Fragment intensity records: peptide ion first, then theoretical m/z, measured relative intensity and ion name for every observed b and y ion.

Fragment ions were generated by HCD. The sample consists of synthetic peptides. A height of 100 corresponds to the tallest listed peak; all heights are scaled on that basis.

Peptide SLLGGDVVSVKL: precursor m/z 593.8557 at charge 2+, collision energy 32
[132.10,2] (y1)
[201.12,77] (b2)
[260.20,25] (y2)
[314.21,8] (b3)
[359.27,5] (y3)
[371.23,2] (b4)
[446.30,23] (y4)
[493.80,8] (y10++)
[543.28,1] (b6)
[545.37,14] (y5)
[642.35,2] (b7)
[644.43,9] (y6)
[759.46,4] (y7)
[816.48,22] (y8)
[873.50,100] (y9)
[986.59,72] (y10)

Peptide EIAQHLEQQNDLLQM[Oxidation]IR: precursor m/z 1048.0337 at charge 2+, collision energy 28
[175.12,31] (y1)
[243.13,7] (b2)
[288.20,7] (y2)
[314.17,3] (b3)
[435.24,17] (y3)
[442.23,7] (b4)
[563.30,31] (y4)
[579.29,59] (b5)
[676.38,21] (y5)
[692.37,66] (b6)
[789.47,41] (y6)
[821.42,41] (b7)
[827.42,100] (y13++)
[891.45,31] (y14++)
[904.49,17] (y7)
[926.97,66] (y15++)
[949.47,31] (b8)
[983.51,17] (y16++)
[1018.53,31] (y8)
[1077.53,24] (b9)
[1146.59,28] (y9)
[1191.58,7] (b10)
[1274.65,41] (y10)
[1306.60,28] (b11)
[1403.69,62] (y11)
[1419.69,7] (b12)
[1516.78,34] (y12)
[1532.77,21] (b13)
[1653.84,7] (y13)

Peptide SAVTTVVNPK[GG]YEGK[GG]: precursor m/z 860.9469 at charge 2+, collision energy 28
[159.08,10] (b2)
[258.14,15] (b3)
[261.16,10] (y1)
[318.18,16] (y2)
[359.19,13] (b4)
[447.22,6] (y3)
[460.24,11] (b5)
[559.31,15] (b6)
[610.28,16] (y4)
[658.38,7] (b7)
[681.85,2] (y10++)
[732.38,6] (y11++)
[772.42,4] (b8)
[781.91,2] (y12++)
[852.42,12] (y5)
[949.47,100] (y6)
[1063.52,60] (y7)
[1111.61,3] (b10)
[1162.59,62] (y8)
[1261.65,22] (y9)
[1274.67,2] (b11)
[1362.70,17] (y10)
[1403.72,1] (b12)
[1463.75,12] (y11)

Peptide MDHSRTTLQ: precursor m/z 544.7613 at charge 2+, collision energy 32
[147.08,38] (y1)
[247.07,14] (b2)
[260.16,5] (y2)
[364.66,10] (b6++)
[384.13,27] (b3)
[415.18,85] (b7++)
[421.73,70] (y7++)
[471.73,61] (b8++)
[479.24,26] (y8++)
[618.36,18] (y5)
[705.39,100] (y6)
[829.36,56] (b7)
[842.45,44] (y7)
[942.45,45] (b8)
[957.47,39] (y8)

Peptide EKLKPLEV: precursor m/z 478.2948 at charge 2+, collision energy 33
[118.09,86] (y1)
[247.13,16] (y2)
[258.14,10] (b2)
[371.23,29] (b3)
[413.77,14] (y7++)
[457.27,100] (y4)
[499.32,7] (b4)
[585.36,47] (y5)
[698.44,47] (y6)
[709.46,19] (b6)
[826.54,8] (y7)
[838.50,23] (b7)

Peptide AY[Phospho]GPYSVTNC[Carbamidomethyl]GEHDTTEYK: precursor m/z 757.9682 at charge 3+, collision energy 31
[147.11,15] (y1)
[310.18,46] (y2)
[315.07,84] (b2)
[372.10,47] (b3)
[439.22,5] (y3)
[540.27,5] (y4)
[620.25,7] (y10++)
[632.21,5] (b5)
[641.31,13] (y5)
[677.27,6] (y11++)
[727.80,71] (y12++)
[756.34,8] (y6)
[777.33,43] (y13++)
[820.85,100] (y14++)
[893.40,29] (y7)
[902.38,38] (y15++)
[950.90,54] (y16++)
[979.42,96] (y17++)
[1079.46,17] (y9)
[1239.49,23] (y10)
[1353.54,7] (y11)
[1454.59,20] (y12)

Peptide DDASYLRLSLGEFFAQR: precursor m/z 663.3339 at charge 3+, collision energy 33
[175.12,15] (y1)
[231.06,72] (b2)
[261.15,1] (y4++)
[302.10,21] (b3)
[303.18,7] (y2)
[334.68,3] (y5++)
[374.21,29] (y3)
[389.13,7] (b4)
[411.19,3] (b7++)
[521.28,42] (y4)
[662.36,15] (y11++)
[668.35,41] (y5)
[718.90,39] (y12++)
[797.39,11] (y6)
[800.44,51] (y13++)
[821.38,7] (b7)
[843.95,100] (y14++)
[854.42,49] (y7)
[879.47,60] (y15++)
[934.46,4] (b8)
[936.98,3] (y16++)
[967.50,13] (y8)
[1021.49,11] (b9)
[1054.53,7] (y9)
[1134.58,4] (b10)
[1167.62,6] (y10)
[1191.60,4] (b11)
[1320.64,8] (b12)

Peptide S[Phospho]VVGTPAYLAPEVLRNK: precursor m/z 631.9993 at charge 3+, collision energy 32
[147.11,3] (y1)
[267.07,9] (b2)
[366.14,6] (b3)
[417.26,7] (y3)
[428.26,33] (y7++)
[463.77,7] (y8++)
[520.32,3] (y9++)
[530.34,7] (y4)
[601.85,8] (y10++)
[629.41,8] (y5)
[637.37,4] (y11++)
[685.89,86] (y12++)
[736.42,10] (y13++)
[764.93,43] (y14++)
[814.46,32] (y15++)
[855.50,100] (y7)
[926.54,43] (y8)
[1039.63,29] (y9)
[1202.69,13] (y10)
[1273.73,7] (y11)
[1370.78,3] (y12)

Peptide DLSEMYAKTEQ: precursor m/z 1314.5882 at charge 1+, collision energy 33
[147.08,17] (y1)
[229.12,28] (b2)
[276.12,6] (y2)
[316.15,19] (b3)
[377.17,11] (y3)
[445.19,69] (b4)
[505.26,100] (y4)
[576.23,44] (b5)
[576.30,49] (y5)
[739.30,26] (b6)
[810.33,23] (b7)
[870.40,14] (y7)
[938.43,4] (b8)
[999.45,3] (y8)
[1039.48,43] (b9)
[1086.48,3] (y9)
[1168.52,17] (b10)
[1199.56,2] (y10)

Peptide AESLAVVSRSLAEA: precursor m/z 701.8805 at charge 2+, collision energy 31
[201.09,100] (b2)
[219.10,8] (y2)
[288.12,38] (b3)
[290.13,9] (y3)
[401.20,15] (b4)
[457.26,3] (b9++)
[472.24,19] (b5)
[500.77,3] (b10++)
[557.32,3] (b11++)
[571.31,11] (b6)
[592.84,2] (b12++)
[646.35,11] (y6)
[670.38,3] (b7)
[733.38,45] (y7)
[832.45,81] (y8)
[913.51,19] (b9)
[931.52,68] (y9)
[1000.54,9] (b10)
[1002.56,65] (y10)
[1113.63,21] (b11)
[1115.64,9] (y11)
[1184.66,24] (b12)
[1202.67,15] (y12)